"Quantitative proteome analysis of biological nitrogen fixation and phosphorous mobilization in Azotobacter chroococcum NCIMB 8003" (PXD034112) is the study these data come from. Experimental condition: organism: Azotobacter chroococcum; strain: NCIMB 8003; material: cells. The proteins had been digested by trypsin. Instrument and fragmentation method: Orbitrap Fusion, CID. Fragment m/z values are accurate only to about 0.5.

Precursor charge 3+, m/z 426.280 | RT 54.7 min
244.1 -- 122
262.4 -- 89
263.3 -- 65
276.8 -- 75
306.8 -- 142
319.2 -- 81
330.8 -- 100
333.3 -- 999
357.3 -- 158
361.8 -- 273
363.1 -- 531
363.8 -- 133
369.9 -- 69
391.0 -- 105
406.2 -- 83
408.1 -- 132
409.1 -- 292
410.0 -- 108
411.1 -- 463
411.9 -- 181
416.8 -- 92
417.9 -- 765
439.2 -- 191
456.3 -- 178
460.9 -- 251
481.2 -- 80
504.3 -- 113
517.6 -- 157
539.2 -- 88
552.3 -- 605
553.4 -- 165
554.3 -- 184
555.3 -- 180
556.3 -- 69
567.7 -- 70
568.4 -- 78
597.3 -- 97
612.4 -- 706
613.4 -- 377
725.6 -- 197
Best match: RQPGILGVVLPK (confident, 99%)
Mods: none
Molecular formula: C59H105N17O14
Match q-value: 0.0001
Fragment annotation: 244.1 (y2), 276.8 (b5++), 306.8 (y6++), 333.3 (b6++), 357.3 (y3), 361.8 (b7++), 363.1 (y7++), 411.1 (b8++), 439.2 (b4), 456.3 (y4), 460.9 (b9++), 517.6 (b10++), 552.3 (b5), 553.4 (b5 iso1), 555.3 (y5), 556.3 (y5 iso1), 612.4 (y6), 613.4 (y6 iso1), 725.6 (y7)